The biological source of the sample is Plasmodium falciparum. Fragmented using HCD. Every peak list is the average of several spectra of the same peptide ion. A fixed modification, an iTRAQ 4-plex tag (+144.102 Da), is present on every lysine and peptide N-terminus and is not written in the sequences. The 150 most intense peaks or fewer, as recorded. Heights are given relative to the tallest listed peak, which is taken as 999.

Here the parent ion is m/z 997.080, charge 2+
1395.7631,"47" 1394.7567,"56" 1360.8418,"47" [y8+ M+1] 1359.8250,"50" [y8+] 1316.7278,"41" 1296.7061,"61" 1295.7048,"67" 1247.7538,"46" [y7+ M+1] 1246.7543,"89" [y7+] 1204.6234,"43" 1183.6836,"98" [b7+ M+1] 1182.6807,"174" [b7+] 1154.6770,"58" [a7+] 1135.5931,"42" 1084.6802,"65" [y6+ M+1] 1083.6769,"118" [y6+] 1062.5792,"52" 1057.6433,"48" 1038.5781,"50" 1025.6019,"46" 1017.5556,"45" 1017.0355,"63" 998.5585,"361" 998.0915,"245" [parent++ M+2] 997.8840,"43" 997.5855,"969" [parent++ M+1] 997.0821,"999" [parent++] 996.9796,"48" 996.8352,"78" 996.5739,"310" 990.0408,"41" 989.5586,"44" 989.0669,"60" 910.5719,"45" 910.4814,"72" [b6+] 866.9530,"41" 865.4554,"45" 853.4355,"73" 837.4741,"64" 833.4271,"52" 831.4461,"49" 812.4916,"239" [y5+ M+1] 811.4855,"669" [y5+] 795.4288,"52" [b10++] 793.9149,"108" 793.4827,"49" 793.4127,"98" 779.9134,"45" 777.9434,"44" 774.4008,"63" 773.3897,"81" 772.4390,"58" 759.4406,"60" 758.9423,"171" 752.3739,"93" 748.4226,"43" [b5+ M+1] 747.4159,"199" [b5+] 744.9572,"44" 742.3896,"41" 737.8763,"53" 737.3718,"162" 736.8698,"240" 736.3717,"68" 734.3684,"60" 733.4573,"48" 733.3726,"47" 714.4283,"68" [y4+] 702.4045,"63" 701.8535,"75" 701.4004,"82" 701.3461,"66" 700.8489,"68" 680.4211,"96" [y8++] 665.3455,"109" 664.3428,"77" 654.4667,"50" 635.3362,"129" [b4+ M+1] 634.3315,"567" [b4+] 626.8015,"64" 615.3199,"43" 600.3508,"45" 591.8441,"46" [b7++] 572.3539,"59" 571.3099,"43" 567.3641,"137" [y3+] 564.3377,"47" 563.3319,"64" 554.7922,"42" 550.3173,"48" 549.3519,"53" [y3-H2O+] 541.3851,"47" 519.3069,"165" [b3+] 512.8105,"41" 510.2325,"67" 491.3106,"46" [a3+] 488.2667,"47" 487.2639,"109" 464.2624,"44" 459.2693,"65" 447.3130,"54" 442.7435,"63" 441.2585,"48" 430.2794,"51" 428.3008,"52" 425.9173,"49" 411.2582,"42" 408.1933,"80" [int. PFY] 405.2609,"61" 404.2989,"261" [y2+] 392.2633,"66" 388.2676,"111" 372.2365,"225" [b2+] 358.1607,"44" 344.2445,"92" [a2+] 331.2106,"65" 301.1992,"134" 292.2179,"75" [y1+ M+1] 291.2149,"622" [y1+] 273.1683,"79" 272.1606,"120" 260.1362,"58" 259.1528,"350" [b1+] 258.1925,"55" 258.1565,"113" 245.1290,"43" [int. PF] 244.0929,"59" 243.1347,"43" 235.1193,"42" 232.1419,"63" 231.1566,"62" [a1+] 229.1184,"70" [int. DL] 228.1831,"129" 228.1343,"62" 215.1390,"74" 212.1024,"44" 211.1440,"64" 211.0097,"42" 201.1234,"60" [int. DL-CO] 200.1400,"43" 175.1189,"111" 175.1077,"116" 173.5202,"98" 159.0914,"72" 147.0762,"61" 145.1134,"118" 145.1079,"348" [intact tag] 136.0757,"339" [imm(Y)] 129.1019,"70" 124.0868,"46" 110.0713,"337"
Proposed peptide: NIFDLYKPFYLK
Estimated confidence: 99%
Theoretical neutral mass: 1992.1450 Da | Share of listed intensity explained: 50% | Stretches of unproven order: none